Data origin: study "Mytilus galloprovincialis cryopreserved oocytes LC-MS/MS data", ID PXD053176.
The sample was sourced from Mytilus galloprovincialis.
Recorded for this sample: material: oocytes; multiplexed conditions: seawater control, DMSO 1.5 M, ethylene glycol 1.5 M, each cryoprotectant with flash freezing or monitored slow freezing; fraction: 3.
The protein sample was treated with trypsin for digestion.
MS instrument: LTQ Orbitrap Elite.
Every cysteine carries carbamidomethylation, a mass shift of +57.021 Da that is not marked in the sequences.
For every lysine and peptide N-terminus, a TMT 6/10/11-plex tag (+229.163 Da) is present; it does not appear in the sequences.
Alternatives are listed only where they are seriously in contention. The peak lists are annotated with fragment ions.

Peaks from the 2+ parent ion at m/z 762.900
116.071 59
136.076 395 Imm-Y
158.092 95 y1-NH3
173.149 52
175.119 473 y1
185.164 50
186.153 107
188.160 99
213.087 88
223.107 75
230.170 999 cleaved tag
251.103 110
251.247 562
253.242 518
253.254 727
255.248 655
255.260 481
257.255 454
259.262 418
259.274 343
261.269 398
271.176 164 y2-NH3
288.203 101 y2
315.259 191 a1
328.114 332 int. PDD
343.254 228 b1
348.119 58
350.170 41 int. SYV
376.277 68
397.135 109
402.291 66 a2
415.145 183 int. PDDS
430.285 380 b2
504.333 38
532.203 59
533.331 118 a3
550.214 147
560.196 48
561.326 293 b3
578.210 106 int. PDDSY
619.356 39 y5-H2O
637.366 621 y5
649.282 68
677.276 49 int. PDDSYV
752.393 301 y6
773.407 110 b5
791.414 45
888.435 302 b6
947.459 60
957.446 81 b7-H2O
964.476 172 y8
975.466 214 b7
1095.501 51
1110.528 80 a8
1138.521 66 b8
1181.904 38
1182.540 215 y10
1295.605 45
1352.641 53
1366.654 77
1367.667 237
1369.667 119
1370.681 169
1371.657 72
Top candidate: LSMPDDSYVLR
Estimated probability: 99%
Modified residues: only the fixed ones; Formula: C64[13C]4H110N15[15N]O21S; Bonds covered: 9 of 10; Protein match: Niemann-Pick C1 protein (MGAL_10B056956, A0A8B6FCZ5); Measured neutral mass: 1523.785 Da